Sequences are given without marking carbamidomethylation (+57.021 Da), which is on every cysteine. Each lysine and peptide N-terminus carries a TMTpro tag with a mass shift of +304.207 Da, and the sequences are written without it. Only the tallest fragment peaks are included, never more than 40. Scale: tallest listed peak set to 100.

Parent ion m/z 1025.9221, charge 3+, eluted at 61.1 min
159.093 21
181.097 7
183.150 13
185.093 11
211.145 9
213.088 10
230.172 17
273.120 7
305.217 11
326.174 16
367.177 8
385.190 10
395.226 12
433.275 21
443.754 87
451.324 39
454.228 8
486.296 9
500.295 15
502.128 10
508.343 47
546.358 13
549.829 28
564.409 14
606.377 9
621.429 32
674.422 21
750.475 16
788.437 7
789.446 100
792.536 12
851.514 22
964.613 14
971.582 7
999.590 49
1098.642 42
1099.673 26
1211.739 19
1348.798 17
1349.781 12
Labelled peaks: y1 +K at 451.324 | y2 +G at 508.343 | y3 +L at 621.429 | y4 +E at 750.475 | y5 +T at 851.514 | y6 +L at 964.613 | y9 +PTW at 1348.798 | b1 +Q at 433.275 | b2 +L at 546.358 | b3 +Q at 674.422 | b4 +D at 789.446 | b6 +PL at 999.590 | b7 +V at 1098.642 | b8 +I at 1211.739 | int. PL-CO at 183.150 | int. DP-CO at 185.093 | int. PL at 211.145 | int. DP at 213.088 | int. TGN at 273.120 | int. DPL at 326.174 | int. PTW-H2O at 367.177 | int. PTW at 385.190 | imm. W at 159.093 | tag ion at 305.217
Best candidate: QLQDPLVIMTGNIPTWLTELGK (confidence 99%)
PTMs: only the fixed ones
Monoisotopic mass: 3074.7335 Da
Precursor error: +3.6 ppm
Bonds covered: 14 of 21
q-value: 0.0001
From protein: E3 ubiquitin-protein ligase TRIP12 (Trip12, G5E870)
Location: 1548-1569
Organism: Mus musculus

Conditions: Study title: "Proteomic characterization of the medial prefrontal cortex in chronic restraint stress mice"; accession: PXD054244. Origin (species): Mus musculus. Recorded for this sample: material: medial prefrontal cortex. Protein cleavage by trypsin. The measurements were made on Orbitrap Fusion Lumos.